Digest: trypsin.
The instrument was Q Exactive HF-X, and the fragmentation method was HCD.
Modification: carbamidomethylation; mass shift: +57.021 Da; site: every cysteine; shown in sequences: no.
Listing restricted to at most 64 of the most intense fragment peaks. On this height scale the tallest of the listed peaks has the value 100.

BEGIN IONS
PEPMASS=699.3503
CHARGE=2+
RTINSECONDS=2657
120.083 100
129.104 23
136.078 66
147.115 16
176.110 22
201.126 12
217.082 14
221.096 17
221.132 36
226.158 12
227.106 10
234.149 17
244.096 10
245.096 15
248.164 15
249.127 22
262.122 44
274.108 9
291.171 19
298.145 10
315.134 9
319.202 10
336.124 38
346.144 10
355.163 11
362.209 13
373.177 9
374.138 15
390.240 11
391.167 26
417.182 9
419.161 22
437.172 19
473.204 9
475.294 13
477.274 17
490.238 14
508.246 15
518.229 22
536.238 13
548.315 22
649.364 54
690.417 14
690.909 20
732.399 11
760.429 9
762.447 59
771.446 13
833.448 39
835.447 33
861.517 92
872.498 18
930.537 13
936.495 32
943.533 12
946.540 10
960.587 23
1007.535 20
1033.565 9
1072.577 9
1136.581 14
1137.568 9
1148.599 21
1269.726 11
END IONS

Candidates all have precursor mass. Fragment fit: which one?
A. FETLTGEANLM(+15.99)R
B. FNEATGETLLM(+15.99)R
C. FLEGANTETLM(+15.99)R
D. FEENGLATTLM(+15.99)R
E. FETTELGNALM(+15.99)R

B fits best. In terms of matched b and y ions, the counts are 0 for A, 6 for B, 0 for C, 0 for D and 0 for E.

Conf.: 0.99
Fragment ions: 120.083 (immonium F), 245.096 (b2-NH3), 262.122 (b2), 315.134 (internal NEA), 374.138 (b3-NH3), 391.167 (b3), 771.446 (y7-CH4SO), 835.447 (y7), 872.498 (y8-CH4SO), 936.495 (y8), 943.533 (y9-CH4SO), 1007.535 (y9), 1072.577 (y10-CH4SO), 1136.581 (y10)
Probable second peptide in the scan: YGDTVVLTASVGSK [z=2] - 147.115 (y1), 221.096 (b2), 234.149 (y2), 291.171 (y3), 336.124 (b3), 390.240 (y4), 437.172 (b4), 477.274 (y5), 548.315 (y6), 649.364 (y7), 762.447 (y8), 861.517 (y9), 960.587 (y10)